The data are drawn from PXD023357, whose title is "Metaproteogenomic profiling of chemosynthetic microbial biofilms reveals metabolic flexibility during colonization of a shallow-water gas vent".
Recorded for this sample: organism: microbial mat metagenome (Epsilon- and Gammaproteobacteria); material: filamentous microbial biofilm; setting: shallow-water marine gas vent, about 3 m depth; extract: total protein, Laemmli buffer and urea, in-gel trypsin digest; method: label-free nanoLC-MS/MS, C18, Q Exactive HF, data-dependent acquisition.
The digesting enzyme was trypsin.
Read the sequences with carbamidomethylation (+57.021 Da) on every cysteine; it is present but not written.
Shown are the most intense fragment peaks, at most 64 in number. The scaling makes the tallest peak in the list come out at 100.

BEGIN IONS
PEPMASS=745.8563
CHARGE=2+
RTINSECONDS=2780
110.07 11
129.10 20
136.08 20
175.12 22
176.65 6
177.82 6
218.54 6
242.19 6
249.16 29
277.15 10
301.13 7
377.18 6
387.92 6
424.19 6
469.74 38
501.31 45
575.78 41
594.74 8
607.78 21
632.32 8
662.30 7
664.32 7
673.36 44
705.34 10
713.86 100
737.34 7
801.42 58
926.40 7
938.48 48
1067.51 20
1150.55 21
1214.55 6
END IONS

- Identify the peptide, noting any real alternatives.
  YIM[Oxidation]EHQGDVQVR
Conf.: very strong
Close rivals: none

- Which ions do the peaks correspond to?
  y1 175.12, y4 501.31, y6 673.36, y7 801.42, y8 938.48, y8^2 469.74, y9 1067.51, y10 1214.55, y10^2 607.78, y11^2 664.32, b2 277.15, b3 424.19, y10-64 1150.55, y10-64^2 575.78, y11-64^2 632.32, b8-64 926.40, a2 249.16, precursor-64^2 713.86, precursor-17^2 737.34, imm. H 110.07, imm. Y 136.08

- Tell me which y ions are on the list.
  y1, y4, y6, y7, y8, y9, y10 and y11.